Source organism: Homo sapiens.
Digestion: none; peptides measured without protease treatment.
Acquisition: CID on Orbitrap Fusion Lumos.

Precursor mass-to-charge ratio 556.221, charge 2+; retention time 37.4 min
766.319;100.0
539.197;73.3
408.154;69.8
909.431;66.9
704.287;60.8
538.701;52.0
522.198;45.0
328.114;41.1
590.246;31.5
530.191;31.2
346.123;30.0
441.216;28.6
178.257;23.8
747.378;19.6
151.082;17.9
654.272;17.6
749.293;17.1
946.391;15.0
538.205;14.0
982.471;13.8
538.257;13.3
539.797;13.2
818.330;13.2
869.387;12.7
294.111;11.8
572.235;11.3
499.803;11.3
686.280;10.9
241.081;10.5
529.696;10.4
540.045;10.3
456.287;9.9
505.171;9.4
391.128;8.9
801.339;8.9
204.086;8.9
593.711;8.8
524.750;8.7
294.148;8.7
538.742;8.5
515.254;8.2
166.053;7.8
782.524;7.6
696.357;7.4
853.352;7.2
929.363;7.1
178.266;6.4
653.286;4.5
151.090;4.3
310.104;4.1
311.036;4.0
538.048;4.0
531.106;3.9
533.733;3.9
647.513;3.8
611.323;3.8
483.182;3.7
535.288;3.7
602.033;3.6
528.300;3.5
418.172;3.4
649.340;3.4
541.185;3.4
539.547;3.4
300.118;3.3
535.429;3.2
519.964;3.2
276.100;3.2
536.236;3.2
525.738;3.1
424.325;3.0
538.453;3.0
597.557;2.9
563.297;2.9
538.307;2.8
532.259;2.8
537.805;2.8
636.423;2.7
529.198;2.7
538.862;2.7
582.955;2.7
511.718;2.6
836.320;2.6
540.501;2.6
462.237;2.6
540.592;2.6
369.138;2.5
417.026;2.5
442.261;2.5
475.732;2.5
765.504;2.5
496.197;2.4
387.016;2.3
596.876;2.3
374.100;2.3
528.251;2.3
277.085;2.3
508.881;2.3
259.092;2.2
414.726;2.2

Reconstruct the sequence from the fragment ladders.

Precursor m/z 556.221, charge 2+, neutral mass 1110.427 Da.

Starting from water plus a proton (19.018), the y series reads from the C-terminus:
y1 166.053: +147.035 = M(+15.99)
y2 294.111: +128.058 = Q
y3 408.154: +114.043 = N
y4 522.198: +114.044 = N
y6 766.319: +244.121 = possibly F + P, or L/I + M (order not shown)
y7 853.352: +87.033 = S
Beyond the last y ion, up to the whole peptide (MH+): 258.08 = perhaps E + E

b series from the N-terminal end, starting value H+ (1.007):
b2 259.092: +258.085 = perhaps E + E
b3 346.123: +87.031 = S
b5 590.246: +244.123 = possibly F + P, or L/I + M (order not shown)
b6 704.287: +114.041 = N
b7 818.330: +114.043 = N
b8 946.391: +128.061 = Q
Subtracting water and the last b ion from MH+: 147.03 = M(+15.99)

Together the steps give (258.085 Da)S(244.123 Da)NNQM[Oxidation], with each open stretch written as its mass.

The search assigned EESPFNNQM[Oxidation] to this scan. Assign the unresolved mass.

- EE: calculated 258.085, observed 258.085
- PF: calculated 244.121, observed 244.123
Total: 1110.429 Da calculated, 1110.427 Da from the precursor.

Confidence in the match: 99%
What each peak is: 166.053 y1; 241.081 b2-H2O; 259.092 b2; 276.100 y2-H2O; 277.085 y2-NH3; 294.111 y2; 328.114 b3-H2O; 346.123 b3; 391.128 y3-NH3; 408.154 y3; 505.171 y4-NH3; 522.198 y4; 572.235 b5-H2O; 590.246 b5; 686.280 b6-H2O; 704.287 b6; 749.293 y6-NH3; 766.319 y6; 818.330 b7; 836.320 y7-NH3; 853.352 y7; 929.363 b8-NH3; 946.391 b8